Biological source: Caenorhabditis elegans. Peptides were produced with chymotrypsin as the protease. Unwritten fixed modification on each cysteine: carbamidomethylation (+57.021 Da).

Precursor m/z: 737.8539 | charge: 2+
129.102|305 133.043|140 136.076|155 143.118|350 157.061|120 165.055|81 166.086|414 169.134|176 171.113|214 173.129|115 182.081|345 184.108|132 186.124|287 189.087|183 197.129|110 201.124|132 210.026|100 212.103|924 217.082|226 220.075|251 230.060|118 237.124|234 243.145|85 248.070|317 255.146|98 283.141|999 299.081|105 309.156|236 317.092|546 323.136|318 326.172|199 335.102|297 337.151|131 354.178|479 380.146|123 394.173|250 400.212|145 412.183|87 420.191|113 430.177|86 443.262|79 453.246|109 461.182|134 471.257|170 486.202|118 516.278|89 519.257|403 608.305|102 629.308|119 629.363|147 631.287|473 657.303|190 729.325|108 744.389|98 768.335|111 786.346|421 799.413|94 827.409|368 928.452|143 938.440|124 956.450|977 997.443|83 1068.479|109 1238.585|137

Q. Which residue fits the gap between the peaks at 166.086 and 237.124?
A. The spacing of 71.038 matches alanine (A), whose residue mass is 71.037.

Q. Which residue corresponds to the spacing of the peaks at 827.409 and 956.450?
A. The match is glutamate (E): gap 129.041, residue mass 129.043.

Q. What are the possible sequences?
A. {"AVGKDCPVEPNAAF": "99%"}

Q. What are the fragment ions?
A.
* 283.141 = int. PNA
* 956.450 = b(9)
* 354.178 = int. PNAA
* 631.287 = b(6)
* 166.086 = y(1)
* 519.257 = y(5)
* 827.409 = b(8)
* 143.118 = a(2)
* 237.124 = y(2)
* 171.113 = b(2)
* 326.172 = int. PVE
* 471.257 = b(5)
* 928.452 = a(9)
* 133.043 = imm(C(cam))
* 1238.585 = b(12)
* 461.182 = int. GKDC
* 938.440 = b(9)-H2O
* 486.202 = int. CPVE
* 453.246 = b(5)-H2O
* 608.305 = int. PVEPNA
* 799.413 = a(8)
* 412.183 = int. EPNA
* 443.262 = a(5)